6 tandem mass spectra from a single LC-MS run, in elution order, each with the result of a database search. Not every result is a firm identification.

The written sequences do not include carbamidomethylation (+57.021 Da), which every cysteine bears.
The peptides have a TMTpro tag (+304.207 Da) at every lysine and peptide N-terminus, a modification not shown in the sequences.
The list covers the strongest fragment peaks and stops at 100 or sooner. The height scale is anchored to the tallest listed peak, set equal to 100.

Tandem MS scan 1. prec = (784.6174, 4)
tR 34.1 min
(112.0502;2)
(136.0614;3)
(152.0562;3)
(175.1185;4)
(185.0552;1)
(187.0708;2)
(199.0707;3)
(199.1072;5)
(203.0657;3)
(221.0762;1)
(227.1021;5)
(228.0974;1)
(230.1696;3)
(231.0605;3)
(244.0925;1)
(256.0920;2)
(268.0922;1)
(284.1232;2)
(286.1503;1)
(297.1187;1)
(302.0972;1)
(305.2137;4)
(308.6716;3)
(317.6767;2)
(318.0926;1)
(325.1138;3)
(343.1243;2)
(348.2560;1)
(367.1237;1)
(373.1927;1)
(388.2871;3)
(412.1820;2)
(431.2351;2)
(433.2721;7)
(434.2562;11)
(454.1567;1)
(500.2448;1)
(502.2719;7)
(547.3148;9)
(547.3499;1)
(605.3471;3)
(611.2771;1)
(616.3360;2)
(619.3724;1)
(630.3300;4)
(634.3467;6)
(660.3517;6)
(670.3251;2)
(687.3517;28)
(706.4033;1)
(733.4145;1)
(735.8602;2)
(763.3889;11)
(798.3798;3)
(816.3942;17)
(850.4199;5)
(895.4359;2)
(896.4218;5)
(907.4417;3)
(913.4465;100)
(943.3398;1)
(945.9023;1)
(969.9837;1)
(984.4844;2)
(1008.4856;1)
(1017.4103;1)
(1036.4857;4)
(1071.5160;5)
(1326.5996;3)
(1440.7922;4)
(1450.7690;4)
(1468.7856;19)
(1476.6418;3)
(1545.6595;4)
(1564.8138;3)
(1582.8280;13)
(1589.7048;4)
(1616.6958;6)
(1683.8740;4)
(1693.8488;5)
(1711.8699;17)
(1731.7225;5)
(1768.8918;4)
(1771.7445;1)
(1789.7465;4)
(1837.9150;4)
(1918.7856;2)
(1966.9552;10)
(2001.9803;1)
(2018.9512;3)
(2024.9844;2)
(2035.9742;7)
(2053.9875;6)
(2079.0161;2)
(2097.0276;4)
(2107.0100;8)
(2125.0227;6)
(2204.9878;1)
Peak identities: y1 175.1185, internal-GE 187.0708, internal-PE-CO 199.1072, internal-PE 227.1021, internal-NE 244.0925, internal-PEG 284.1232, y2-NH3 286.1503, intact tag 305.2137, internal-PEGQ 412.1820, y3 431.2351, b1 433.2721, y4 502.2719, b2 547.3148, internal-KN 547.3499, internal-PEGQAQ 611.2771, b3-H2O 616.3360, internal-GEK 619.3724, y5 630.3300, b3 634.3467, y6-NH3 670.3251, y6 687.3517, internal-SGEK 706.4033, internal-GEKN 733.4145, b4 763.3889, y7-H2O 798.3798, y7 816.3942, b5 850.4199, y8-H2O 895.4359, y8-NH3 896.4218, b6 907.4417, y8 913.4465, y9 984.4844, a7 1008.4856, b7 1036.4857, y10 1071.5160, y13-H3PO4 1326.5996, a8 1440.7922, b8-H2O 1450.7690, b8 1468.7856, b9-H2O 1564.8138, b9 1582.8280, a10 1683.8740, b10-H2O 1693.8488, b10 1711.8699, b11 1768.8918, b12-H3PO4 1837.9150, b13-H3PO4 1966.9552, y16-H3PO4 2001.9803, b14-H3PO4 2053.9875, b15-H3PO4 2125.0227, b15-H2O 2204.9878
Matches:
- QNSESGEKNEGS[Phospho]ESAPEGQAQQR (prob. 99%)
Calculated mass: 3134.4399 Da; Backbone bonds with an ion: 20 of 22; Protein's organism: Mus musculus; Order not fixed by the main ion series: S12-E13

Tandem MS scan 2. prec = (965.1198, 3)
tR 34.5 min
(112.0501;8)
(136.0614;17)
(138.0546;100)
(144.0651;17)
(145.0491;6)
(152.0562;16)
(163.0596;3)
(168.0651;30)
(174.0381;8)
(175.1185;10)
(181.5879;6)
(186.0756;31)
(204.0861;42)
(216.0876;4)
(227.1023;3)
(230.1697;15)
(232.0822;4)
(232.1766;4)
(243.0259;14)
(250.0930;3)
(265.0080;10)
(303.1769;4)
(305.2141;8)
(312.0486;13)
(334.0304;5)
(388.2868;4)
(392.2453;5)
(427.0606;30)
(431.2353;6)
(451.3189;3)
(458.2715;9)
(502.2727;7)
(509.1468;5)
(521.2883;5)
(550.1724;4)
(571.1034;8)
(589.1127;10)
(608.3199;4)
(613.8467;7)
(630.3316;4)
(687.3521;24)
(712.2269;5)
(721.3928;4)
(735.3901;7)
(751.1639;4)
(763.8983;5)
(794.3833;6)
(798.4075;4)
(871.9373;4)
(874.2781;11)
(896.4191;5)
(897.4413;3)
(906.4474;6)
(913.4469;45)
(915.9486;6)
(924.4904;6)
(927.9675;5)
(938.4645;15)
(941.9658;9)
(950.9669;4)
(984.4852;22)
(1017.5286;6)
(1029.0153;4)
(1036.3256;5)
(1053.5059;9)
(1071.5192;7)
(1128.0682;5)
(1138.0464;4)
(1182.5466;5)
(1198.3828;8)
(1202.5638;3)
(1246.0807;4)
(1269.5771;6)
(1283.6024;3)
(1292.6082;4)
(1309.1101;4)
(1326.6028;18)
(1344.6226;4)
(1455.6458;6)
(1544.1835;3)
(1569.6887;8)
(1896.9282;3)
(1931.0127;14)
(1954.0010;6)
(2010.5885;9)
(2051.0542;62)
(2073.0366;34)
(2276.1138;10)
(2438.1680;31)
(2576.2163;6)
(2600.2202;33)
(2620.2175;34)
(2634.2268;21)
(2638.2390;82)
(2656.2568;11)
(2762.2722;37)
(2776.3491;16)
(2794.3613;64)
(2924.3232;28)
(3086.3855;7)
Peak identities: y1 175.1185, y2 303.1769, intact tag 305.2141, b1 392.2453, y3 431.2353, y4 502.2727, b2 521.2883, b3 608.3199, b6^2 613.8467, y5 630.3316, y6 687.3521, b8^2 735.3901, b9^2 763.8983, b5 794.3833, b10-H3PO4^2 798.4075, y8-NH3 896.4191, b12-H3PO4^2 906.4474, y8 913.4469, b13-H3PO4^2 941.9658, y9 984.4852, y10-H2O 1053.5059, y10 1071.5192, y19-H3PO4^2 1138.0464, y11-H2O 1182.5466, y20-H3PO4^2 1202.5638, y12-H3PO4 1269.5771, y13-H3PO4 1326.6028, y14-H3PO4 1455.6458, y15-H3PO4 1569.6887
Matches:
- SESGEKNEGS[Phospho]ESAPEGQAQQR (prob. 65%)
- SESGEKNEGSES[Phospho]APEGQAQQR (prob. 30%)
Positional isomers that this scan does not fully resolve.
Protein's organism: Mus musculus

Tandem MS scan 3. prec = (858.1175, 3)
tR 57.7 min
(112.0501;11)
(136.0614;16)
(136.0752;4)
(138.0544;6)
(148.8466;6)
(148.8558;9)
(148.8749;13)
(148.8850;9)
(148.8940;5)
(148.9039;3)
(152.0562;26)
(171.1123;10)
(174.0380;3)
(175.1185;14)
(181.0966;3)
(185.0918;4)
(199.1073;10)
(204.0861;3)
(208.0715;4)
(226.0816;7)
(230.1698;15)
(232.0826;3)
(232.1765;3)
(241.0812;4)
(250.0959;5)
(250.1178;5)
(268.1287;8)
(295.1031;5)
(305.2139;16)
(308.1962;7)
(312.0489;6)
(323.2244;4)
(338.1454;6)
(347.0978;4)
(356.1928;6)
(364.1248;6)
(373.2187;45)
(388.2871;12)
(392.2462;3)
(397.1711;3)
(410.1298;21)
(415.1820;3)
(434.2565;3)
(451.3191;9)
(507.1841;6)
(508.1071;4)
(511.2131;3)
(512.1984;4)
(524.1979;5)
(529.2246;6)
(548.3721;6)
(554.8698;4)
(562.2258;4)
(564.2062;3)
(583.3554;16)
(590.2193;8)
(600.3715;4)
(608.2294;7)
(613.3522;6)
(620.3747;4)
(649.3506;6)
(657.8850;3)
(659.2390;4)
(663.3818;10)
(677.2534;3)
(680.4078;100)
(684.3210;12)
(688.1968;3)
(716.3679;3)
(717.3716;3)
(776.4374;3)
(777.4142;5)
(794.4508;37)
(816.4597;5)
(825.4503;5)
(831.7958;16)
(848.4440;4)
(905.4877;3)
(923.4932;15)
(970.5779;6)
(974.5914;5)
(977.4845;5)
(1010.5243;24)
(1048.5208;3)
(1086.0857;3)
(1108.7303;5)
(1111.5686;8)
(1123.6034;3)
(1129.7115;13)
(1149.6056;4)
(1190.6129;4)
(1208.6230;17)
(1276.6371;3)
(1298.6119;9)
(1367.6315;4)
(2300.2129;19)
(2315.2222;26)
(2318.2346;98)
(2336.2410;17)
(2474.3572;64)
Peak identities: y1 175.1185, intact tag 305.2139, internal-PPL 308.1962, y3-NH3 356.1928, y3 373.2187, internal-PTSE 415.1820, internal-PTSEN 529.2246, y5 583.3554, y6-NH3 663.3818, y6 680.4078, y7-H2O 776.4374, y7 794.4508, y8-H2O 905.4877, y8 923.4932, y9 1010.5243, y10 1111.5686, y11-H2O 1190.6129, y11 1208.6230
Matches:
- VEMPRQNSDPTSENPPLPTR selected as M+3 (prob. 85%)
Calculated mass: 2568.2927 Da; Backbone bonds with an ion: 9 of 19; Protein's organism: Mus musculus; Order not fixed by the main ion series: V1-D9, P16-L17, P18-T19

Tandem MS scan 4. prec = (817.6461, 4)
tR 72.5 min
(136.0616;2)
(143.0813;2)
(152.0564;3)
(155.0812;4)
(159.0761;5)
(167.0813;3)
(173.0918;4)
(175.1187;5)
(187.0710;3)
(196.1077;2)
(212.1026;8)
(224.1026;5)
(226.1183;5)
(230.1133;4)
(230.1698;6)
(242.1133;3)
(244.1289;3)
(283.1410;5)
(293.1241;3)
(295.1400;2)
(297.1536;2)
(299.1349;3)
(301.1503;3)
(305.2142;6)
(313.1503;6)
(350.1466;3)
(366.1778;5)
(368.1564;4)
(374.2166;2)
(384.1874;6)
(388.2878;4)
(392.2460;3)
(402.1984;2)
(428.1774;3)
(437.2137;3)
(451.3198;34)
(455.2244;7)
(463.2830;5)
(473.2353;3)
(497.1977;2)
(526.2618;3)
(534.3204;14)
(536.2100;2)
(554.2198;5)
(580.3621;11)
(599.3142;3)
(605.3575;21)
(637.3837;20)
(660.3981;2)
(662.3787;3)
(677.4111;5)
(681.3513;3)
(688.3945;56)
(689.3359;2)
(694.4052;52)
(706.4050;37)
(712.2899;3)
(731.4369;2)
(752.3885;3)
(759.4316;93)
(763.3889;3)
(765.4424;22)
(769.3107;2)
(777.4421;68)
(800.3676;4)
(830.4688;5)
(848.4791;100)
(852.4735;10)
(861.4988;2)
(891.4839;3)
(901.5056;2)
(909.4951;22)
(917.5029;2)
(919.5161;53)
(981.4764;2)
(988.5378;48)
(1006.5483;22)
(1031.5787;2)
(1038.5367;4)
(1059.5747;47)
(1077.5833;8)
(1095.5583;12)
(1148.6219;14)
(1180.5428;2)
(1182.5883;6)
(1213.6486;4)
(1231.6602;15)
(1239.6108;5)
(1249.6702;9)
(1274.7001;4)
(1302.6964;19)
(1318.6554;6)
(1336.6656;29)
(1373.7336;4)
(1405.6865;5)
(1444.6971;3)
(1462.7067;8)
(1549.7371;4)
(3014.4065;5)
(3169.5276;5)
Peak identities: internal-AA 143.0813, internal-PG 155.0812, internal-AS 159.0761, internal-AT 173.0918, internal-GE 187.0710, internal-AAS-H2O 212.1026, internal-PGS-H2O 224.1026, internal-AAT-H2O 226.1183, internal-AAS 230.1133, internal-PGS 242.1133, internal-AAT 244.1289, internal-PGSG 299.1349, internal-AAAS 301.1503, intact tag 305.2142, y5-H2O^2 374.2166, b1 392.2460, internal-PGSGE 428.1774, y1 451.3198, b2 463.2830, b3 534.3204, y2 580.3621, b4 605.3575, y3 637.3837, b5-H2O 688.3945, y4 694.4052, b5 706.4050, b6-H2O 759.4316, y5 765.4424, b6 777.4421, b7-H2O 830.4688, b7 848.4791, y6 852.4735, y7-H2O 891.4839, b8-H2O 901.5056, y7 909.4951, b8 919.5161, b9-H2O 988.5378, b9 1006.5483, y8 1038.5367, b10-H2O 1059.5747, b10 1077.5833, y9 1095.5583, b11 1148.6219, y10 1182.5883, b12-H2O 1231.6602, y11 1239.6108, b12 1249.6702, b13-H2O 1302.6964, y12-H2O 1318.6554, y12 1336.6656, b14-H2O 1373.7336, y13-H3PO4 1405.6865, y14-H3PO4 1462.7067, y15-H3PO4 1549.7371
Matches:
- SAAATAAASAATAASAASGS[Phospho]PGSGEGSAGGEK (prob. 95%)
Calculated mass: 3266.5549 Da; Backbone bonds with an ion: 24 of 31; Protein's organism: Mus musculus; Order not fixed by the main ion series: A13-S20

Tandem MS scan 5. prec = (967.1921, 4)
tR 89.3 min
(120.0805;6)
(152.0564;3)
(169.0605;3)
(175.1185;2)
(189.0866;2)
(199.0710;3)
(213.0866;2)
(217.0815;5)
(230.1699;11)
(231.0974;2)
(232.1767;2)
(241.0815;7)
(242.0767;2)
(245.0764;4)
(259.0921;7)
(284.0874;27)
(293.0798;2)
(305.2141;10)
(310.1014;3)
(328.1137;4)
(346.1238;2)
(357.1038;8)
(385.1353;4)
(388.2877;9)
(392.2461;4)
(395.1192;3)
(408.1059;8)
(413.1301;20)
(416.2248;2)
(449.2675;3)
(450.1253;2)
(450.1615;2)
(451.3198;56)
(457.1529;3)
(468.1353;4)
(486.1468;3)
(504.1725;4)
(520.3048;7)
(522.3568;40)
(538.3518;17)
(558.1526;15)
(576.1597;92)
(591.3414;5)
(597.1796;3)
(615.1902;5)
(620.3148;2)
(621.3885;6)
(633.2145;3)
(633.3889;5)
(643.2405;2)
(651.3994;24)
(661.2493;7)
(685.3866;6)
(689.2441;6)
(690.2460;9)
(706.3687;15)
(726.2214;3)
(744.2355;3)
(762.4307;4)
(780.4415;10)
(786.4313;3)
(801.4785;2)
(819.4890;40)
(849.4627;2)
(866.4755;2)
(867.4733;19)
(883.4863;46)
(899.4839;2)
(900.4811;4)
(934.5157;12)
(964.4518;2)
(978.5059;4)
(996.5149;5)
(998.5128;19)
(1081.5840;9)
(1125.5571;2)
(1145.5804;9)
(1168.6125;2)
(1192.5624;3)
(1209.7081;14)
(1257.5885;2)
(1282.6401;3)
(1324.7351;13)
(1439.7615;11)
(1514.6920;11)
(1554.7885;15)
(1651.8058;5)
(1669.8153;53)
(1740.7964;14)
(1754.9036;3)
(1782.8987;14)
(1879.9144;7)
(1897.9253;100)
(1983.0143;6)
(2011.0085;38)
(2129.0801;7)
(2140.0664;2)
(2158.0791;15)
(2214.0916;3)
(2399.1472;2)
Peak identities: imm. F 120.0805, internal-ES-CO 189.0866, internal-ES-H2O 199.0710, internal-ES 217.0815, internal-EE-CO 231.0974, internal-EE-H2O 241.0815, internal-DE 245.0764, internal-EE 259.0921, intact tag 305.2141, internal-EES-H2O 328.1137, internal-EES 346.1238, b1 392.2461, b2 449.2675, y1 451.3198, b3 520.3048, y2 522.3568, b4 591.3414, y3-H2O 633.3889, y3 651.3994, b5 706.3687, y4-H2O 762.4307, y4 780.4415, y5-H2O 849.4627, y5 867.4733, y6-H2O 978.5059, y6 996.5149, y7 1125.5571, b7 1209.7081, b19-H3PO4^2 1257.5885, b8 1324.7351, b9 1439.7615, b10 1554.7885, b11-H2O 1651.8058, b11 1669.8153, a12 1754.9036, b12 1782.8987, b13-H2O 1879.9144, b13 1897.9253, a14 1983.0143, b14 2011.0085, b15-H2O 2140.0664, b15 2158.0791, b18-H3PO4 2399.1472
Matches:
- SGAADAKDDDDIDLFGS[Phospho]DDEEESEEAK (prob. 99%)
Calculated mass: 3864.7408 Da; Backbone bonds with an ion: 21 of 26; Order not fixed by the main ion series: A6-K7, G16-E20

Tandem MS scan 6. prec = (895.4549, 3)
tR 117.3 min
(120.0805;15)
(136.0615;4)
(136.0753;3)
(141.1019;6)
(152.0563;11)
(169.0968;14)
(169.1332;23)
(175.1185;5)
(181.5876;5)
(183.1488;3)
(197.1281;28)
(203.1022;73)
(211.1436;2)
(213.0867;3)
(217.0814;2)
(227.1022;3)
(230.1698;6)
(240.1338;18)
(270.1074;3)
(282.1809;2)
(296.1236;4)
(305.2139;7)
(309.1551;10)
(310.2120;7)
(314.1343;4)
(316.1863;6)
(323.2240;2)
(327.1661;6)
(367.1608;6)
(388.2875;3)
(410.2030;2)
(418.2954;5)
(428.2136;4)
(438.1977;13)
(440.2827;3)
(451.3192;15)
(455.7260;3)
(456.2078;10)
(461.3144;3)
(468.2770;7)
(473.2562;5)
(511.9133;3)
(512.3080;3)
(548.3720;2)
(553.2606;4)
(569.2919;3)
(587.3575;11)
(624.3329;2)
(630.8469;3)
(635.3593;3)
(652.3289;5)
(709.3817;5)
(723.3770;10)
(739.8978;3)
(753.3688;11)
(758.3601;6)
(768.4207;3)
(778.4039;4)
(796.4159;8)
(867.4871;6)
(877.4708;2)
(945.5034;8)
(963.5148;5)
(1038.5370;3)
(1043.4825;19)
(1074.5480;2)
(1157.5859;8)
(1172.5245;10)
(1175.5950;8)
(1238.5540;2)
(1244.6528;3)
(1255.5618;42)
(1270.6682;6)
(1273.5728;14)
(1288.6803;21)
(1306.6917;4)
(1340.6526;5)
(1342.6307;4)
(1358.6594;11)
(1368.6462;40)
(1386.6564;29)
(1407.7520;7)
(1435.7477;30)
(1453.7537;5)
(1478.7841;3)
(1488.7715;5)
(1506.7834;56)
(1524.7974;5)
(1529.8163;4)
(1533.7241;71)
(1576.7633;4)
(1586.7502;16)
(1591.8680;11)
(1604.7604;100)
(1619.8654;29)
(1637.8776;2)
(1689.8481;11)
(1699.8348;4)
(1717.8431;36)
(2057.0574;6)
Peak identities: imm. F 120.0805, internal-PA-CO 141.1019, internal-PA 169.0968, internal-PV-CO 169.1332, internal-LP-CO 183.1488, internal-PV 197.1281, y2 203.1022, internal-LP 211.1436, internal-SE 217.0814, internal-EP 227.1022, internal-PAA 240.1338, internal-ALP 282.1809, internal-SEP-H2O 296.1236, intact tag 305.2139, internal-PVI 310.2120, internal-SEP 314.1343, y3 316.1863, internal-PAAS 327.1661, b6-H2O^2 455.7260, internal-PAASE 456.2078, b1 461.3144, b7-H3PO4^2 473.2562, y5 512.3080, internal-PAASEP 553.2606, b3-H2O 587.3575, b11-H2O^2 758.3601, b7-H3PO4 945.5034, b7 1043.4825, b8-H3PO4 1074.5480, b8 1172.5245, b9-H3PO4 1175.5950, b9-H2O 1255.5618, b9 1273.5728, b10-H3PO4 1288.6803, a10 1358.6594, b10-H2O 1368.6462, b10 1386.6564, b11-H3PO4 1435.7477, b12-H3PO4 1506.7834, b11 1533.7241, a12 1576.7633, b12-H2O 1586.7502, b12 1604.7604, b13-H3PO4 1619.8654, a13 1689.8481, b13-H2O 1699.8348, b13 1717.8431
Matches:
- RGSGS[Phospho]VDETLFALPAASEPVIPS (prob. 75%)
- RGS[Phospho]GSVDETLFALPAASEPVIPS (prob. 20%)
Positional isomers that this scan does not fully resolve.
Protein's organism: Mus musculus

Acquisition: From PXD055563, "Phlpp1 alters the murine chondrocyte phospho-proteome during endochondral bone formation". Sample species: Mus musculus. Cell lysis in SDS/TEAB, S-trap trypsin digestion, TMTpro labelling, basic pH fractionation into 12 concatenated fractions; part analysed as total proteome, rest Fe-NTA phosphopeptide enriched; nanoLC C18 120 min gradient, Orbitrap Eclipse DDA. Conditions of this sample: material: chondrocytes; extract: phosphopeptide enriched (Fe-NTA); fraction: 07. Protein cleavage by trypsin.